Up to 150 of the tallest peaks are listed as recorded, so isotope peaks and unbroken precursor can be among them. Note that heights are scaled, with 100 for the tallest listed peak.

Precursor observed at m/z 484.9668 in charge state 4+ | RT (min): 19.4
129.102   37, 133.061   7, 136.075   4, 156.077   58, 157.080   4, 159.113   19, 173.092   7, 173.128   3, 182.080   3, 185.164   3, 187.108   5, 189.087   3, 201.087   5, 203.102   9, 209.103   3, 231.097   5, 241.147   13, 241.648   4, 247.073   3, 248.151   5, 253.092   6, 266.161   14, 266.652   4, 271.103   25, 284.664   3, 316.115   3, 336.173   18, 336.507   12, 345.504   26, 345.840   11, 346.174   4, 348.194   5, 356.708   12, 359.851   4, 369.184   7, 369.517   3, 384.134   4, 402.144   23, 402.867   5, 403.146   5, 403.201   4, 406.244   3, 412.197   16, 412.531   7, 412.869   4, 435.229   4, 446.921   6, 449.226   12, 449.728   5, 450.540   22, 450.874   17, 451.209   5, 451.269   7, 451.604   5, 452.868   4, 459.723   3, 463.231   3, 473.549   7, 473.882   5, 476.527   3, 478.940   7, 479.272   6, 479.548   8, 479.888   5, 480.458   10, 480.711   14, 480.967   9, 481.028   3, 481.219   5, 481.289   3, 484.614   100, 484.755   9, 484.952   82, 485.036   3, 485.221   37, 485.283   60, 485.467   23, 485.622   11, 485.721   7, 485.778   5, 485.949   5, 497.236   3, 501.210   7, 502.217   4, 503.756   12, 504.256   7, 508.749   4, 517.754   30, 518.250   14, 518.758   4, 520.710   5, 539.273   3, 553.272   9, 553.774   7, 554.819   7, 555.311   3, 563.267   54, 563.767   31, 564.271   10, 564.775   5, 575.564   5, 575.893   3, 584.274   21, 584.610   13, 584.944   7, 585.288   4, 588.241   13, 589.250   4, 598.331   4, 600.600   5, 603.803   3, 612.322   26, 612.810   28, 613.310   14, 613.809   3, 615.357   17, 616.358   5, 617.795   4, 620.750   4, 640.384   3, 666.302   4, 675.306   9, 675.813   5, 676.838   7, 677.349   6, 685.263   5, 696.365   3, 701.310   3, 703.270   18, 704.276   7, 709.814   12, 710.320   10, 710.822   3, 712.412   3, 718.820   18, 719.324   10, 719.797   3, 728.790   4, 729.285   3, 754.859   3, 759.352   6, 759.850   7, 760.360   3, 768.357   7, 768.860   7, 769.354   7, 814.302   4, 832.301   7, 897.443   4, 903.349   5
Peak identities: 156.077 y1 +H, 271.103 y2 +D, 402.144 y3 +M, 501.210 y4 +V, 588.241 y5 +S, 703.270 y6 +D, 903.349 y8 +AE, 520.710 y9²⁺ +H, 620.750 y11²⁺ +EA, 685.263 y12²⁺ +E, 728.790 y13²⁺ +S, 600.600 y16³⁺ +KSK, 266.161 b2 +HK, 481.289 b4 +SK, 241.147 b4²⁺, 284.664 b5²⁺ +S, 897.443 b8 +EEA, 449.226 b8²⁺, 517.754 b9²⁺ +H, 345.504 b9³⁺, 553.272 b10²⁺ +A, 369.184 b10³⁺, 617.795 b11²⁺ +E, 412.197 b11³⁺, 675.306 b12²⁺ +D, 450.540 b12³⁺, 718.820 b13²⁺ +S, 479.548 b13³⁺, 768.357 b14²⁺ +V, 253.092 y2-H2O, 384.134 y3-H2O, 814.302 y7-H2O, 248.151 b2-H2O, 508.749 b9-H2O²⁺, 666.302 b12-H2O²⁺, 709.814 b13-H2O²⁺, 759.352 b14-H2O²⁺, 759.850 b14-NH3²⁺, 480.458 p-H2O⁴⁺, 480.711 p-NH3⁴⁺, 159.113 SV-CO internal, 173.092 EA-CO internal, 187.108 SV internal, 201.087 EA internal, 209.103 AH internal, 247.073 MD internal, 316.115 AED internal, 403.146 AEDS internal, 157.080 y1 iso1, 241.648 b4²⁺ iso1, 345.840 b9³⁺ iso1, 346.174 b9³⁺ iso2, 369.517 b10³⁺ iso1, 412.531 b11³⁺ iso1, 412.869 b11³⁺ iso2, 449.728 b8²⁺ iso1, 450.874 b12³⁺ iso1, 451.209 b12³⁺ iso2, 502.217 y4 iso1, 553.774 b10²⁺ iso1, 589.250 y5 iso1, 675.813 b12²⁺ iso1, 704.276 y6 iso1, 710.320 b13-H2O²⁺ iso1, 710.822 b13-H2O²⁺ iso2, 719.324 b13²⁺ iso1, 768.860 b14²⁺ iso1
Likeliest peptide: HKSKSEEAHAEDSVMDH - very strong
Formula: C78H121N25O31S
Calculated mass: 1935.8381 Da
Error: -0.0 ppm
Backbone bonds with an ion: 14 of 16
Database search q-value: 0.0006
Taxon: Homo sapiens
Peptide ends: one end was not made by the enzyme

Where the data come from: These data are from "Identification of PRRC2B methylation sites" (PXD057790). The sample was taken from Homo sapiens. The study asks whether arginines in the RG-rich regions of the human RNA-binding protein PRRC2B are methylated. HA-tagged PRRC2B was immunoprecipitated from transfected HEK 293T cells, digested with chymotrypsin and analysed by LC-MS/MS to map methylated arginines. Anti-HA immunoprecipitation from HEK 293T cells; S-trap digestion with chymotrypsin, reduction and alkylation, Oasis HLB cleanup; nanoAcquity nanoLC on Q Exactive Plus, DDA Top10; Proteome Discoverer search for arginine methylation. The sample was digested using chymotrypsin. The fragments were produced by HCD.